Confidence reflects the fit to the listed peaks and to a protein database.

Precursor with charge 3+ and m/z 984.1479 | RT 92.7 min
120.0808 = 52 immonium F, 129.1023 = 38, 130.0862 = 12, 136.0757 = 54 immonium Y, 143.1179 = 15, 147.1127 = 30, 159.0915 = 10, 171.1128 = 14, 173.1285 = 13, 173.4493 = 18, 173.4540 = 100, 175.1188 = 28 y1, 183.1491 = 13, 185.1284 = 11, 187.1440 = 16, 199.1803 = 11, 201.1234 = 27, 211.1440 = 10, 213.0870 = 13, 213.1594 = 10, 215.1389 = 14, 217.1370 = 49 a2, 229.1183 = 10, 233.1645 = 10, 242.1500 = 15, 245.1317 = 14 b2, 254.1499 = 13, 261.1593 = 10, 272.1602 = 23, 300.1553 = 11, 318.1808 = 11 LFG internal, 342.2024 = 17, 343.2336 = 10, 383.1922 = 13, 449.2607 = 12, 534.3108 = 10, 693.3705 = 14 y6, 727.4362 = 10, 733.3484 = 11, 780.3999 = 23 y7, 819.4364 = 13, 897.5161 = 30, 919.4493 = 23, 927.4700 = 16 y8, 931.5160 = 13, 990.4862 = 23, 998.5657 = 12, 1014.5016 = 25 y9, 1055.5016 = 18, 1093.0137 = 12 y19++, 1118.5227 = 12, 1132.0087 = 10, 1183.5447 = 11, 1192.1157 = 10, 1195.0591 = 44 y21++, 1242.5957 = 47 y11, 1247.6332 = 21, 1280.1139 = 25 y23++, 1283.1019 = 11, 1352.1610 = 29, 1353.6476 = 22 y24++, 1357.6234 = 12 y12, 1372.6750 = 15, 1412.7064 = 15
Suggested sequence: MLFGLGFLQDDLDKDPMSFSGGYQIR (90%)
Modifications: none | Calculated monoisotopic mass: 2949.4041 Da | Precursor error: +6.0 ppm | Intensity explained: 35% | Organism: Sulfurospirillum multivorans | Observed mass: 2949.422 Da | Residues whose order the peaks leave open: M1-L2, G4-L5, G6-F7, L8-K14, P16-M17, G21-I25

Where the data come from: The study covers Sulfurospirillum multivorans and Sulfurospirillum cavolei NBRC 109482. Proteins were digested with trypsin. Acquired on Orbitrap Fusion with HCD.